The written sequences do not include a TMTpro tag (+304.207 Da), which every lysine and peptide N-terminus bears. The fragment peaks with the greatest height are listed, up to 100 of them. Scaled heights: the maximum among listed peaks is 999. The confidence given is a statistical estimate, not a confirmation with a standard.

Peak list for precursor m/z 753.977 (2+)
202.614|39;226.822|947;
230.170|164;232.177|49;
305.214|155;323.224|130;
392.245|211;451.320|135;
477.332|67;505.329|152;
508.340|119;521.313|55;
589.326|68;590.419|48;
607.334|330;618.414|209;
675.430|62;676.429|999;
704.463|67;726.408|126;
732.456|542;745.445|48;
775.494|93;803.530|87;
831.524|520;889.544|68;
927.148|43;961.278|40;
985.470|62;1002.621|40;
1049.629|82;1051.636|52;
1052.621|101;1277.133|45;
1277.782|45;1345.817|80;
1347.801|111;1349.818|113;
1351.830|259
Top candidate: SLLNVPAGK
ID confidence: confident, 99%
Modifications: only the fixed ones; Chemical formula: C56[13C]14H121N13[15N]4O18; Theoretical neutral mass: 1505.9427 Da; Matched intensity: 54%; Bond coverage: 7 of 8; Observed mass: 1505.939 Da; Order not fixed by the main ion series: P6-A7
Annotated peaks: 305.214 (intact tag) | 392.245 (b1) | 451.320 (y1) | 477.332 (a2) | 505.329 (b2) | 508.340 (y2) | 590.419 (a3) | 618.414 (b3) | 676.429 (y4) | 704.463 (a4) | 732.456 (b4) | 775.494 (y5) | 803.530 (a5) | 831.524 (b5) | 889.544 (y6) | 1002.621 (y7)

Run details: The digestion used trypsin. The instrument in this experiment was Orbitrap Fusion Lumos.